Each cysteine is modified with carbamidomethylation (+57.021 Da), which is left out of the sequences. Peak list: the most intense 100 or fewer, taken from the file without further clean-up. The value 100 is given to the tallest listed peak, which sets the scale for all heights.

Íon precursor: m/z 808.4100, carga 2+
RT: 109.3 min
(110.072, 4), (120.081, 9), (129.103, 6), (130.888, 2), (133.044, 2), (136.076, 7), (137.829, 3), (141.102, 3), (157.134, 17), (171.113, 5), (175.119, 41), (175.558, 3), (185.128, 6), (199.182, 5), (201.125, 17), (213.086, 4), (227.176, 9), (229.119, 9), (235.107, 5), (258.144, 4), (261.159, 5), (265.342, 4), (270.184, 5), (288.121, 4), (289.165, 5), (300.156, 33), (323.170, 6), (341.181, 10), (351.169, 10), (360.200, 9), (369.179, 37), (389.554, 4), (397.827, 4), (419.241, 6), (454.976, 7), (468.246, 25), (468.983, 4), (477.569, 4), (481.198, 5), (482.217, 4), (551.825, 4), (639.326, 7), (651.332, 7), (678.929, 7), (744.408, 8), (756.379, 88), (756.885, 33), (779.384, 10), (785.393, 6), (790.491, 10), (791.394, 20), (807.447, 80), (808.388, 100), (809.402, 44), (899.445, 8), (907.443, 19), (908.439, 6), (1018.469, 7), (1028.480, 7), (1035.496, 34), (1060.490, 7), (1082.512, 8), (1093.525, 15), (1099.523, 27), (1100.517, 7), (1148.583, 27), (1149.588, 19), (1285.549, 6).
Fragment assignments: 136.08: Y immonium, 175.12: y1, 258.14: int ASV, 289.17: y2, 341.18: a4, 351.17: b4-H2O, 360.20: y3, 369.18: b4, 468.25: b5, 651.33: y5, 779.38: y6, 907.44: y7, 908.44: y7 isotope, 1018.47: y8-NH3, 1035.50: y8, 1148.58: y9, 1149.59: y9 isotope
Top hit: [-17.0265]-QASVVIQQQYQANR (prob. 0.90)
Modified residues: cyclisation to pyroglutamate on the N-terminus
Molecular formula: C69H110N22O23
Calculated monoisotopic mass: 1614.8114 Da
Mass error: -3.7 ppm
Intensity explained: 29%
Source protein: Abnormal spindle-like microcephaly-associated protein (ASPM, Q8IZT6)
Organism: Homo sapiens
Neutral mass: 1614.805 Da
Residues the ladder does not order: Q1-V4, Y10-Q11

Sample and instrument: Species sampled: Homo sapiens. Sample details: strain: HEK293T; material: cells; method: Q Exactive, data-dependent MS/MS. The peptides result from digestion with trypsin. The spectra were recorded with HCD fragmentation.